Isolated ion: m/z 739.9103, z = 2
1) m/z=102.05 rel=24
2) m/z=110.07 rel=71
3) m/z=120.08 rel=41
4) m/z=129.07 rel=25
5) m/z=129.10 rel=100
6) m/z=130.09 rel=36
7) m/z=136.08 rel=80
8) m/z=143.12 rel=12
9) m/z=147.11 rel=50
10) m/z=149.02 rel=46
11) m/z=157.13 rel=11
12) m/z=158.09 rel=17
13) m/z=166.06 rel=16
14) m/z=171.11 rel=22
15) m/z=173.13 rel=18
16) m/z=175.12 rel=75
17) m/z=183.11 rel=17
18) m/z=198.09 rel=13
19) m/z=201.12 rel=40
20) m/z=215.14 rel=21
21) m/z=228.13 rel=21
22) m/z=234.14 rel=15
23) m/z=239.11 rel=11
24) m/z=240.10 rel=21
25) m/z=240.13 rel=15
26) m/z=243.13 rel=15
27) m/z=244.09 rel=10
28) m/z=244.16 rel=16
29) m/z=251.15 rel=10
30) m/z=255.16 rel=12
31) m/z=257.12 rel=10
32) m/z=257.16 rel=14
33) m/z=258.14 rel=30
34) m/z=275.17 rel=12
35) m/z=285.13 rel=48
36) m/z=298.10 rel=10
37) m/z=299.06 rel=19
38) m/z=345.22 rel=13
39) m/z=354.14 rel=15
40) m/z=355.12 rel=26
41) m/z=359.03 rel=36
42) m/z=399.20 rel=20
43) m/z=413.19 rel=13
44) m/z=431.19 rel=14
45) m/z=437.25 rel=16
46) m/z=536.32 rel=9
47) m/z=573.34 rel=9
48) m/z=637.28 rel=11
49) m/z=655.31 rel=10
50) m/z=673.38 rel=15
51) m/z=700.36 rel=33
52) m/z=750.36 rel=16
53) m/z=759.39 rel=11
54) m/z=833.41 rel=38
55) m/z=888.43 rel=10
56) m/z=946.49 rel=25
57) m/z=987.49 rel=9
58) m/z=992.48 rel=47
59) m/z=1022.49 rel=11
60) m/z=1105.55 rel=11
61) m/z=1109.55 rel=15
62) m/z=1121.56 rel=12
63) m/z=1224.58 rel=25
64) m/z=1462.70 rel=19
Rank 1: FHQSHIIELVQK (98%)
Mods: none | Chemical formula: C68H107N19O18 | Calculated mass: 1477.8041 Da | Error: +1.3 ppm | Share of listed intensity explained: 34% | Protein match: N(6)-L-threonylcarbamoyladenine synthase (G4V968) | Taxon: Schistosoma mansoni
Explained peaks: 147.11 y1+, 275.17 y2+, 285.13 b2+, 413.19 b3+, 637.28 b5+, 750.36 b6+, 992.48 b8+, 129.10 y1-H2O+, 130.09 y1-NH3+, 257.16 y2-H2O+, 258.14 y2-NH3+, 102.05 E immonium, 110.07 H immonium, 120.08 F immonium
Apparently also in the isolation window: QQDYIC(cam)HVYVR (2+), giving 175.12 y1+, 257.12 b2+, 437.25 y3+, 536.32 y4+, 833.41 y6+, 946.49 y7+, 1109.55 y8+, 1224.58 y9+

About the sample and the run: The sample was prepared from Schistosoma mansoni. Experimental condition: material: male head; time: adult, 45 days after mouse infection; sex: male. Digestion was done with trypsin.